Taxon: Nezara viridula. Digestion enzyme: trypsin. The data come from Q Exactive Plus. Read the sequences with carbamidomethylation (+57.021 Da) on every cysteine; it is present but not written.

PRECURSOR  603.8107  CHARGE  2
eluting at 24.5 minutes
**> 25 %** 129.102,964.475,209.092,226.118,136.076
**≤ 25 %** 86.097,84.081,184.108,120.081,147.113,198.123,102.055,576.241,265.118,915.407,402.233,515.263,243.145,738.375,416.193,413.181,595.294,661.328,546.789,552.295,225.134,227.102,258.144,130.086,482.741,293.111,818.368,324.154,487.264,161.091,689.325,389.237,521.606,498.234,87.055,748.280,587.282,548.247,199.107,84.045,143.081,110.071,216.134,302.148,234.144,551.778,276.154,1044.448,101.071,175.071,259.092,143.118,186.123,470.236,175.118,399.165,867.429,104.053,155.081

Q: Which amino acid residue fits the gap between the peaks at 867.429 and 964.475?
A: Spacing 97.046 -> proline (P), residue mass 97.053.

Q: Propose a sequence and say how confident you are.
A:
  NKPEWYLEK (0.99)

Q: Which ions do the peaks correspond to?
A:
147.113  y1
276.154  y2
389.237  y3
552.295  y4
738.375  y5
867.429  y6
964.475  y7
482.741  y7²⁺
546.789  y8²⁺
243.145  b2
129.102  y1-H2O
130.086  y1-NH3
258.144  y2-H2O
225.134  b2-H2O
226.118  b2-NH3
87.055  a1
595.294  precursor-NH3²⁺
413.181  internal PEW
576.241  internal PEWY
689.325  internal PEWYL
818.368  internal PEWYLE
84.045  immonium E-H2O
84.081  immonium K-NH3
86.097  immonium L/I
102.055  immonium E
136.076  immonium Y

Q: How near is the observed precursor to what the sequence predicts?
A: The theoretical m/z is 603.8113, which gives an error of -1.0 ppm.

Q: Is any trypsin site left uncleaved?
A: No missed cleavages.